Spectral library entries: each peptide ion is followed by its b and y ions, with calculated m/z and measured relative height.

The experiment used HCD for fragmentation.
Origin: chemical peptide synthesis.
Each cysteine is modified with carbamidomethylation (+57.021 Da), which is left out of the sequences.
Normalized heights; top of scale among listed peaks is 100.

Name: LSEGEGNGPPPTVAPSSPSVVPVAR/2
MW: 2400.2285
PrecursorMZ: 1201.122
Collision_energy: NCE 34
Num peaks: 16
175.119 24 y1
246.156 6 y2
442.277 41 y4
541.346 15 y5
780.941 27 y16(2+)
824.499 11 y8
829.467 29 y17(2+)
911.531 9 y9
1095.616 100 y11
1166.653 82 y12
1265.721 20 y13
1366.769 6 y14
1463.822 28 y15
1560.874 45 y16
1657.927 19 y17
1714.949 9 y18

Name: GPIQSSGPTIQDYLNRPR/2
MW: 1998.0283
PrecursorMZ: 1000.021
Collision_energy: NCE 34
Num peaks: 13
155.081 37 b2
175.119 50 y1
268.166 17 b3
272.172 44 y2
686.870 12 y11(2+)
715.381 11 y12(2+)
758.897 14 y13(2+)
818.463 100 y6
866.442 16 y15(2+)
933.490 13 y7
1061.549 13 y8
1181.580 26 b12
1429.755 13 y12

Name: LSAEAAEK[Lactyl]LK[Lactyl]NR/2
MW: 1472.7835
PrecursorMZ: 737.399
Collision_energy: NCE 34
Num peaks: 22
175.119 31 y1
201.123 17 b2
272.160 9 b3
289.162 27 y2
401.203 13 b4
466.264 2 y6(2+)
472.240 10 b5
489.278 45 y3
501.783 2 y7(2+)
537.301 3 y8(2+)
543.277 2 b6
602.362 47 y4
802.478 55 y5
872.436 2 b8
931.521 70 y6
985.520 5 b9
1002.558 100 y7
1073.595 92 y8
1185.636 4 b10
1202.638 36 y9
1273.675 29 y10
1360.707 15 y11

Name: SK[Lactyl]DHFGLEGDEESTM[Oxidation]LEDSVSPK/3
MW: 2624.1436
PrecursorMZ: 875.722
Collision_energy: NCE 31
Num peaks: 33
147.113 28 y1
244.166 100 y2
288.155 18 b2
331.198 41 y3
403.182 3 b3
511.247 3 y9(2+)
517.298 16 y5
540.241 9 b4
561.771 10 y10(2+)
579.757 11 b10(2+)
605.287 3 y11(2+)
632.325 19 y6
669.808 4 y12(2+)
687.310 13 b5
708.799 7 b12(2+)
744.331 4 b6
752.315 13 b13(2+)
761.368 35 y7
857.415 28 b7
874.452 25 y8
884.875 5 y16(2+)
969.928 5 y18(2+)
986.458 15 b8
1021.487 19 y9
1122.535 12 y10
1169.505 7 y21(2+)
1209.567 16 y11
1287.549 7 b11
1338.609 5 y12
1416.591 11 b12
1467.652 1 y13
1503.623 3 b13
1604.671 2 b14

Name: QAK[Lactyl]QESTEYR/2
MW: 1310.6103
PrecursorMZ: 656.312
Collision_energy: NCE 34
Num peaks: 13
175.119 20 y1
200.103 12 b2
338.182 55 y2
400.219 26 b3
467.225 13 y3
556.765 9 y8(2+)
568.273 18 y4
655.305 67 y5
784.347 84 y6
912.406 100 y7
1112.522 61 y8
1137.506 1 b9
1183.559 15 y9

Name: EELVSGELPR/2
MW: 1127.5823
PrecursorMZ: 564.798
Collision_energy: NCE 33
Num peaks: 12
175.119 12 y1
259.092 33 b2
272.172 10 y2
372.177 11 b3
385.256 10 y3
500.277 3 y9(2+)
514.298 4 y4
571.320 25 y5
658.352 100 y6
757.420 41 y7
857.425 16 b8
870.504 21 y8

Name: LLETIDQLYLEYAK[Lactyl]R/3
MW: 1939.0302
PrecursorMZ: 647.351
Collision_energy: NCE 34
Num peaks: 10
175.119 100 y1
227.175 32 b2
356.218 11 b3
375.235 16 y2
446.272 20 y3
609.336 65 y4
738.378 69 y5
813.435 30 b7
851.462 59 y6
1014.525 36 y7

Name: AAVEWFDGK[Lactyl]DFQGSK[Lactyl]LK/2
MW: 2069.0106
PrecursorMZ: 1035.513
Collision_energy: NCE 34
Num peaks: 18
143.081 22 b2
147.113 33 y1
242.150 83 b3
260.197 26 y2
371.193 56 b4
460.313 45 y3
547.345 28 y4
557.272 27 b5
604.366 96 y5
704.340 13 b6
732.425 29 y6
879.493 74 y7
994.520 80 y8
1194.636 24 y9
1251.658 81 y10
1366.685 100 y11
1513.753 89 y12
1699.833 25 y13

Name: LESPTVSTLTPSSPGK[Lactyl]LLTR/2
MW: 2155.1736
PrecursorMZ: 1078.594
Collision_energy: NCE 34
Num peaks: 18
175.119 18 y1
243.134 7 b2
276.167 4 y2
330.166 7 b3
389.251 5 y3
502.335 4 y4
627.335 5 b6
856.525 16 y7
943.557 6 y8
1030.589 5 y9
1127.642 100 y10
1228.690 43 y11
1341.774 18 y12
1442.821 17 y13
1529.853 32 y14
1628.922 5 y15
1729.969 3 y16
1827.022 3 y17

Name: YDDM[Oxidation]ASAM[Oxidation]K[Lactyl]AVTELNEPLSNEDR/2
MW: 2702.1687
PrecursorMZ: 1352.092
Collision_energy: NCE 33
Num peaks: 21
175.119 23 y1
290.146 5 y2
394.124 10 b3
419.188 14 y3
533.231 12 y4
541.160 5 b4
612.197 6 b5
620.263 21 y5
699.229 5 b6
733.348 4 y6
770.266 5 b7
830.400 100 y7
917.302 5 b8
959.443 19 y8
1073.486 29 y9
1186.570 27 y10
1315.612 19 y11
1416.660 50 y12
1515.729 29 y13
1586.766 24 y14
1786.882 8 y15

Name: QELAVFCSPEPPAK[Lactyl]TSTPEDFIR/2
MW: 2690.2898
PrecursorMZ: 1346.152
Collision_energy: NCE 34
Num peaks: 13
175.119 61 y1
258.108 74 b2
371.193 58 b3
435.271 74 y3
442.230 50 b4
550.298 45 y4
765.894 41 y13(2+)
776.394 60 y6
964.473 38 y8
1065.521 29 y9
1530.780 100 y13
1756.875 29 y15
1814.863 79 b16

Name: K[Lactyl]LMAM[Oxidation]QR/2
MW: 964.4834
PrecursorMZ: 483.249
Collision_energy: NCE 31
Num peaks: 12
175.119 10 y1
303.178 7 y2
314.207 30 b2
326.649 2 y5(2+)
383.191 1 y6(2+)
445.248 13 b3
450.213 8 y3
516.285 3 b4
521.250 32 y4
652.291 100 y5
663.320 1 b5
765.375 29 y6

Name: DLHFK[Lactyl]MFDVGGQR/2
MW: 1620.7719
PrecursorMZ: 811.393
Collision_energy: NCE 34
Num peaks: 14
175.119 100 y1
229.118 26 b2
303.178 7 y2
366.177 46 b3
417.220 10 y4
513.246 11 b4
516.289 27 y5
697.338 20 y11(2+)
713.362 11 b5
778.384 32 y7
909.425 30 y8
1109.541 48 y9
1256.609 62 y10
1262.587 19 b10

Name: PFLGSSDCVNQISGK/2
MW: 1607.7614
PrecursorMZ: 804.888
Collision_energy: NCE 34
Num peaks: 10
147.113 30 y1
204.134 23 y2
245.128 100 b2
291.166 33 y3
358.213 24 b3
404.250 13 y4
646.352 24 y6
1107.510 17 y10
1251.563 47 y12
1364.647 34 y13